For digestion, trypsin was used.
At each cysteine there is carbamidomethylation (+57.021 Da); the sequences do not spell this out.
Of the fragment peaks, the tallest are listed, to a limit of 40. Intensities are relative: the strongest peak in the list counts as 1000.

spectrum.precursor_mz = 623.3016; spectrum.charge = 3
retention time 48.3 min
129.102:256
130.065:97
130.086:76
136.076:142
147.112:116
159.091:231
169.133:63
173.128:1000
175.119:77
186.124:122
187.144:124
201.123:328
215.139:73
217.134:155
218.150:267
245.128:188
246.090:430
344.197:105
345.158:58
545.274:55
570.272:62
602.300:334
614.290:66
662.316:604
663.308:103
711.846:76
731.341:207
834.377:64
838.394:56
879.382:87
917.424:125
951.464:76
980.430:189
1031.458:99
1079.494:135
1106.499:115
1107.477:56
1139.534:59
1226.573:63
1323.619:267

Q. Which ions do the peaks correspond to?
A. 129.10 (y(1)-H2O); 130.09 (y(1)-NH3); 147.11 (y(1)); 173.13 (a(2)); 201.12 (b(2)); 217.13 (internal LM-CO); 218.15 (y(2)); 245.13 (internal LM); 246.09 (internal MN); 344.20 (internal VPF); 345.16 (internal MNV); 545.27 (b(5)); 662.32 (y(12)(2+)); 711.85 (y(13)(2+)); 834.38 (y(15)(2+)); 879.38 (y(8)); 980.43 (y(9)); 1079.49 (y(10)); 1226.57 (y(11)); 1323.62 (y(12))

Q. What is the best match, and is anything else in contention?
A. SLMNVPFVTGDKDMDAK [99%]
Probably mixed in: SIKYWCLWEGAQNGR (3+), giving 175.12 (y(1)); 602.30 (y(6)); 731.34 (y(7)); 838.39 (b(6)); 917.42 (y(8))